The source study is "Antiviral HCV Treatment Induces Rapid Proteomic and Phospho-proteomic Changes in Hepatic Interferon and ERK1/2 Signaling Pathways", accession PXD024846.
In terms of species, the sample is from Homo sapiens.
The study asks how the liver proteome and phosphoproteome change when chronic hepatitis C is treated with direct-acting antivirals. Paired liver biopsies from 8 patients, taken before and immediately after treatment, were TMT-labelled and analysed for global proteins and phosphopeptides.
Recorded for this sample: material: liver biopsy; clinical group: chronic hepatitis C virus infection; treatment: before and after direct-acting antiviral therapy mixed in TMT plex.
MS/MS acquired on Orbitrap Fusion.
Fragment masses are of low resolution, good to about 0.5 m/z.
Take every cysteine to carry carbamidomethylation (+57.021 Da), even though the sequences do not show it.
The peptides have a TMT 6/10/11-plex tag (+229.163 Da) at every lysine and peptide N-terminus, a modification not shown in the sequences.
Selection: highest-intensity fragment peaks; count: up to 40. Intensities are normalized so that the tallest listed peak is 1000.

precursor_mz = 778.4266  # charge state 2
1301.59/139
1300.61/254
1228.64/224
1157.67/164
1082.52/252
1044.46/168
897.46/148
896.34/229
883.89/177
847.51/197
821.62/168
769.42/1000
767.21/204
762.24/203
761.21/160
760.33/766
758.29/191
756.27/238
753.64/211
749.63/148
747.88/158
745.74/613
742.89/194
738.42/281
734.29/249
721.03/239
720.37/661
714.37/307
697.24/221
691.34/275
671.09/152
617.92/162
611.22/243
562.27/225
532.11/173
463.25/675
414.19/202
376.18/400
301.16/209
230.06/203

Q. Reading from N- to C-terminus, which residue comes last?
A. K (lysine).

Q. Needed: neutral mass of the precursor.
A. A neutral mass of 1554.839 Da follows from (m/z − 1.00728) × 2.

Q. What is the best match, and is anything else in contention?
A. ALS(ph)QGVESVK
Match probability: 0.99

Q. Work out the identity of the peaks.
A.
301.16: b1
376.18: y1
414.19: b2
562.27: y3
611.22: b4-H3PO4
691.34: y4
769.42: precursor-H2O++
847.51: y6
896.34: b7-H3PO4
897.46: b7-H3PO4 isotope
1044.46: y8-H3PO4
1082.52: b9-H3PO4
1157.67: y9-H3PO4

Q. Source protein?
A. Mitochondrial import inner membrane translocase subunit TIM44 (TIMM44, O43615), residues 178 to 187.